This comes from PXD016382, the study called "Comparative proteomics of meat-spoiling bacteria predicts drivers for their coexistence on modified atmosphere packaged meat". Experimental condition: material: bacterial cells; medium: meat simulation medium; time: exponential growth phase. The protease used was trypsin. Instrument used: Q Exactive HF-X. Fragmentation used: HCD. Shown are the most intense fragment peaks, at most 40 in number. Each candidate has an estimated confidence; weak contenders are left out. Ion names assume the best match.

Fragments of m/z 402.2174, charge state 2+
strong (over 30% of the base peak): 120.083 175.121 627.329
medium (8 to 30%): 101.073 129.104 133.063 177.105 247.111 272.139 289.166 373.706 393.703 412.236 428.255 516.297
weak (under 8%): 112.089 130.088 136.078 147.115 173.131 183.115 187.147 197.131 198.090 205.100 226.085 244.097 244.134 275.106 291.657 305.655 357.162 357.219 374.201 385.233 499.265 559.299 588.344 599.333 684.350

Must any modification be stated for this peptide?
Yes; dehydration on T3.

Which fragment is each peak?
175.12 (y1), 289.17 (y2), 516.30 (y4), 599.33 (y5), 373.71 (y6++), 205.10 (b2), 272.14 (y2-NH3), 499.27 (y4-NH3), 291.66 (y5-NH3++), 177.11 (a2), 393.70 (p-NH3++), 198.09 (int T[Dehydrated]N), 112.09 (immonium R-NH3), 120.08 (immonium F)

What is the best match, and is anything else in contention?
  GFT[Dehydrated]NINR (prob. 90%)

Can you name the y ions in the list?
y1, y2, y4, y5 and y6.

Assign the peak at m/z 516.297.
m/z 516.297 corresponds to y4, i.e. the last 4 residues (NINR), charge 1+.

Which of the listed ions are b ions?
b2.

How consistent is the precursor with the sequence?
With a calculated m/z of 402.2116, the error comes to +14.5 ppm.